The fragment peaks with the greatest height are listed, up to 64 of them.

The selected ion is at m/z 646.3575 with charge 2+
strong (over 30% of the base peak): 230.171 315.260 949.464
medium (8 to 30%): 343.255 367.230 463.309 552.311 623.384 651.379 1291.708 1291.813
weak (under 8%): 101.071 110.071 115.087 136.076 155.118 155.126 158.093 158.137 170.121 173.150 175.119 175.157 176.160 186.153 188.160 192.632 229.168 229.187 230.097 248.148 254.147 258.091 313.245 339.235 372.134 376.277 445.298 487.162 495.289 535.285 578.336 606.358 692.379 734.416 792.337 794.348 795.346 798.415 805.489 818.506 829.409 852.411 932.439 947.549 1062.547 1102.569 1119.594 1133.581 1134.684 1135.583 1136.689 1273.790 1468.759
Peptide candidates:
#1 [TMT6plex]-IPC[Carbamidomethyl]NDSK[TMT6plex] [0.99]
Modified residues: a TMT 6/10/11-plex tag on the N-terminus, carbamidomethylation on C3 and a TMT 6/10/11-plex tag on K7; Molecular formula: C49[13C]8H96N12[15N]2O17S; Monoisotopic mass: 1290.7008 Da; Precursor mass error: -0.2 ppm; Intensity explained: 60%; Bond coverage: 6 of 6; Source protein: Eukaryotic translation initiation factor 3 subunit I (EIF3I, Q13347); Protein positions: 142-148; Taxon: Homo sapiens; Order not shown by the fragments: none
Ions assigned:
230.171 → whole tag
315.260 → a1
343.255 → b1
372.134 → internal PC[Carbamidomethyl]N
376.277 → y1
445.298 → y2-H2O
463.309 → y2
487.162 → internal PC[Carbamidomethyl]ND
578.336 → y3
692.379 → y4
829.409 → b5
852.411 → y5
932.439 → y6-NH3
949.464 → y6
1291.708 → p

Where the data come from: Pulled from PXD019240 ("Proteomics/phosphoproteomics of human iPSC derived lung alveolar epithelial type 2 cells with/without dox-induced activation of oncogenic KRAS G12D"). Sampled organism(s): Homo sapiens. Conditions of this sample: strain: iPSC line with NKX2-1 GFP and SFTPC tdTomato reporters; material: iPSC-derived alveolar epithelial type 2 cells; genotype: doxycycline-inducible KRAS G12D in AAVS1; extract: whole proteome; tmt mix: doxycycline vs vehicle. Cleavage enzyme: trypsin. Note that the instrument was Q Exactive HF-X. The software merged each recognised isotope cluster into one peak at charge 1.